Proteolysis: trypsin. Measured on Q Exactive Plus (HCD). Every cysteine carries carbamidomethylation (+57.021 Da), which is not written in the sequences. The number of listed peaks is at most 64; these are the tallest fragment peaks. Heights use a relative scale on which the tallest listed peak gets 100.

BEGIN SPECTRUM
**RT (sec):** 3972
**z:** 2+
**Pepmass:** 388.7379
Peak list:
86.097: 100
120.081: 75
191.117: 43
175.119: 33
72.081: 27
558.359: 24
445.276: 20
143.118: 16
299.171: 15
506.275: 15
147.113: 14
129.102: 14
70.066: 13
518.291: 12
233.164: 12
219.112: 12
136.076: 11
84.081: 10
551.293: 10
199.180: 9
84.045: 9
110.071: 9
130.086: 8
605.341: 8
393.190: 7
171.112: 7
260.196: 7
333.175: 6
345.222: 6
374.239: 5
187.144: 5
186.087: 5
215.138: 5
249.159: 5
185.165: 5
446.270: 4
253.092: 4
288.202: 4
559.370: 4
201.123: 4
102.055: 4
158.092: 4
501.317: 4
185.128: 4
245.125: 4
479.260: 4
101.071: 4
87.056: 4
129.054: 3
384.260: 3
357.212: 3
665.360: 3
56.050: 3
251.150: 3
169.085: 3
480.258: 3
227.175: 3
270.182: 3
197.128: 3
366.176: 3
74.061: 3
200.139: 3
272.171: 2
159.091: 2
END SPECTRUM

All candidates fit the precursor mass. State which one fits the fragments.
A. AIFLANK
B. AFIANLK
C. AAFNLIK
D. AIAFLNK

B = AFIANLK. b and y ions matched: 3 for A, 6 for B, 2 for C and 3 for D.

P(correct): 0.99
Interpreted peaks:
imm. K-NH3: 84.081
imm. L/I: 86.097
imm. N: 87.056
imm. F: 120.081
y1-H2O: 129.102
y1-NH3: 130.086
y1: 147.113
int(AN-CO): 158.092
int(IA): 185.128
int(AN): 186.087
a2: 191.117
b2: 219.112
y2: 260.196
int(IAN): 299.171
y3-NH3: 357.212
y3: 374.239
y4: 445.276
y5: 558.359
Probably mixed in: GLVLMSR, charge 2, m/z 388.23; its peaks: b2 171.112, y1 175.119, b3 270.182, y3 393.190, y4 506.275, y5 605.341